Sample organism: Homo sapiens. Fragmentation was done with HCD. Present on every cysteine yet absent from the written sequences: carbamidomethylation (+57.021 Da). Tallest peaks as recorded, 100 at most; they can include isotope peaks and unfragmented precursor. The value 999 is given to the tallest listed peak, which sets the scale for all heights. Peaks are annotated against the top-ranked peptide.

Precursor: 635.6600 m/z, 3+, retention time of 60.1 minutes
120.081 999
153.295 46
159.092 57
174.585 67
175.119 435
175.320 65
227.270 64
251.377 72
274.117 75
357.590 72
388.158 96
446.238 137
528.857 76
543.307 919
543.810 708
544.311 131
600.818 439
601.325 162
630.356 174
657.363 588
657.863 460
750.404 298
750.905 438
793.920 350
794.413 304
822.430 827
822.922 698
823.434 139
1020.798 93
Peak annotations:
175.119: y1 +R
446.238: y4 +GVD
630.356: y6 +AL
543.307: y10²⁺
600.818: y11²⁺ +D
657.363: y12²⁺ +L
750.404: y13²⁺ +W
793.920: y14²⁺ +S
822.430: y15²⁺ +G
388.158: b5-H2O
274.117: internal-SW
120.081: immonium F
159.092: immonium W
543.810: y10²⁺ isotope
544.311: y10²⁺ 2nd isotope
601.325: y11²⁺ isotope
657.863: y12²⁺ isotope
750.905: y13²⁺ isotope
Hits:
  GGFGSWLDGRLEALGVDR (prob. 99%)
Matched intensity: 81%
Bond coverage: 9 of 17
From protein: Coiled-coil domain-containing protein 43 (CCDC43, Q96MW1)
Residues: 20-37
Precursor neutral mass: 1903.958 Da
Order not fixed by the main ion series: G1-F3, G9-E12, A13-L14, G15-D17